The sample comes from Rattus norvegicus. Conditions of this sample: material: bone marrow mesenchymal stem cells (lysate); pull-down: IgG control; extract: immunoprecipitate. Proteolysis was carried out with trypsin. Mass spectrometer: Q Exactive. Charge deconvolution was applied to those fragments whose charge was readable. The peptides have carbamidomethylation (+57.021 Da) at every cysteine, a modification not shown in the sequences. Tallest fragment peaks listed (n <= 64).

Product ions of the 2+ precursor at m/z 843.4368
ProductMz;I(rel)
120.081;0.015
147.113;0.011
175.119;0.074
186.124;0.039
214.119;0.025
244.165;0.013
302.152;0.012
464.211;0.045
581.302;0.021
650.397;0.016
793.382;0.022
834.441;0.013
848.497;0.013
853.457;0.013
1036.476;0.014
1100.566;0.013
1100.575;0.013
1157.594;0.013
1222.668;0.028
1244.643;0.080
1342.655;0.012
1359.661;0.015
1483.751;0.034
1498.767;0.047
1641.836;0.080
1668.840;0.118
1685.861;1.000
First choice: NVLDTSWPTPPPALR plus a sodium ion in place of a proton (+21.982 Da), site not determined (confidence 40%)
Measured neutral mass: 1684.859 Da
Marked peaks: 175.119 y1 +R, 650.397 y6, 848.497 y8 +PT, 1222.668 y11 +TSW, 1359.661 y12 +D[Cation:Na], 214.119 b2 +NV, 464.211 b4 +LD[Cation:Na], 1036.476 b9, 1342.655 y12-NH3, 186.124 a2, 834.441 p-H2O 2+, 1685.861 p